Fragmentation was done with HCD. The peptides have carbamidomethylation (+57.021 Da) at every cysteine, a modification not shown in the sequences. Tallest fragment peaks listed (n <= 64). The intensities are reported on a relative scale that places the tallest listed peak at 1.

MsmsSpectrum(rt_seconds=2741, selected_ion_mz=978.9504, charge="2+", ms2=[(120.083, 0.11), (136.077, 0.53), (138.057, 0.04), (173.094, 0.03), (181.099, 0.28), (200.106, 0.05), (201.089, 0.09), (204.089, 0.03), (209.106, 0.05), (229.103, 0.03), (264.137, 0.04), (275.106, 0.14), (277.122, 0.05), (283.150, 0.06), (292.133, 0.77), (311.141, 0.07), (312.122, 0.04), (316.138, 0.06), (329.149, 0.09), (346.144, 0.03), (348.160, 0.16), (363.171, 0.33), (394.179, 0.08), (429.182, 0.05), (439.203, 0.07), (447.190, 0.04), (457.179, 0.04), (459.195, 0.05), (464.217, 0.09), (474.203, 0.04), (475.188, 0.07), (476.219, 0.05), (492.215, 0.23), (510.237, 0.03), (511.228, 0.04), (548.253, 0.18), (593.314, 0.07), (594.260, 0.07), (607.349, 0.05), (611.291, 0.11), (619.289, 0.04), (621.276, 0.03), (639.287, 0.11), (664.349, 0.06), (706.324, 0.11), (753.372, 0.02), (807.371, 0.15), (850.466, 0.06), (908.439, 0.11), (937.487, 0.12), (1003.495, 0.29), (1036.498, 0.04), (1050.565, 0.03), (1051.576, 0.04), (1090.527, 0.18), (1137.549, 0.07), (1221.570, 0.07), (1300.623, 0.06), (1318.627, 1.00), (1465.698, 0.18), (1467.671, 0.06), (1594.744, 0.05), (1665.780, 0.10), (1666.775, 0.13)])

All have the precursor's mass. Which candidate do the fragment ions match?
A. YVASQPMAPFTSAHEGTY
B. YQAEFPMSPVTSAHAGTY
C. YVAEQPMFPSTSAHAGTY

The answer is B, YQAEFPMSPVTSAHAGTY.

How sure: 0.99
Peak identities:
imm F 120.08
imm Y 136.08
int AE-CO 173.09
int QA 200.11
int AE 201.09
int AH 209.11
int PM 229.10
a2 264.14
b2-NH3 275.11
int EF 277.12
b2 292.13
int QAE-H2O 311.14
int PMS 316.14
int QAE 329.15
b3-NH3 346.14
int AEF 348.16
b3 363.17
a4 464.22
b4-H2O 474.20
b4-NH3 475.19
int QAEF 476.22
b4 492.22
y5 548.25
int PVTSAH 593.31
y12^2 611.29
y6 619.29
b5-H2O 621.28
b5 639.29
y7 706.32
y8 807.37
y10 1003.50
y11 1090.53
y12 1221.57
y13-H2O 1300.62
y13 1318.63
y14 1465.70
y15 1594.74
y16 1665.78
y16 13C 1666.78